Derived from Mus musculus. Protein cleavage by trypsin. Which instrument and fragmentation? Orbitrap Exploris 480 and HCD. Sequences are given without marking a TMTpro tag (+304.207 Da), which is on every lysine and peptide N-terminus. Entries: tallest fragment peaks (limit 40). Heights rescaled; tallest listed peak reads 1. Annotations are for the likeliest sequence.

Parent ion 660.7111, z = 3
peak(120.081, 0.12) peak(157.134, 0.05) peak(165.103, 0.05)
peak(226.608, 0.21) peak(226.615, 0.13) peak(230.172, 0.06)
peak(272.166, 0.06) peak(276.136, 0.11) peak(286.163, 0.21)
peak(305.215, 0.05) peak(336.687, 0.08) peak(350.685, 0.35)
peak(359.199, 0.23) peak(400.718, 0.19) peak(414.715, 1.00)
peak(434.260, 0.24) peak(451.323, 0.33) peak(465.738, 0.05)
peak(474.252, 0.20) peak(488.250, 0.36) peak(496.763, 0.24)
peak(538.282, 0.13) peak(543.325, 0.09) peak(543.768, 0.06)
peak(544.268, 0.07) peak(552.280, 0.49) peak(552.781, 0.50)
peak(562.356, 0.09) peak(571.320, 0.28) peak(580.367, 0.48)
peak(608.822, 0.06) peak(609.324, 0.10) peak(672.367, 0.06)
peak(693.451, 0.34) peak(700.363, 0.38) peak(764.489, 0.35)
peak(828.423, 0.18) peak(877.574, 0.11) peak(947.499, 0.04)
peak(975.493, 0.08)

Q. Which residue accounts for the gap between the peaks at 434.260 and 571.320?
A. With a residue mass of 137.059, histidine (H) matches the gap of 137.060.

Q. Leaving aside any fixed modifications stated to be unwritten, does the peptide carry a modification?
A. No modifications to list.

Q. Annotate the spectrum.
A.
y1 +K 451.323
y2 +E 580.367
y3 +I 693.451
y4 +A 764.489
y5 +L 877.574
b1 +E 434.260
b2 +H 571.320
b2++ 286.163
b3 +E 700.363
b3++ 350.685
b4 +Q 828.423
b4++ 414.715
b5 +F 975.493
b5++ 488.250
b6++ +Q 552.280
b7++ +L 608.822
y2-H2O 562.356
b6-NH3++ 543.768
a2 543.325
a3 672.367
a5 947.499
int. QF 276.136
imm. F 120.081
cleaved tag 305.215
b6-NH3++ isotope 544.268
b6++ isotope 552.781

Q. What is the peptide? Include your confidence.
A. EHEQFQLAIEK
Assignment confidence: 99%

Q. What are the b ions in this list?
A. b1, b2, b3, b4, b5, b6 and b7.

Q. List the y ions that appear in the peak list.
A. y1, y2, y3, y4 and y5.

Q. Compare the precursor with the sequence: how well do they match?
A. Error +7.1 ppm vs. calculated m/z 660.7064.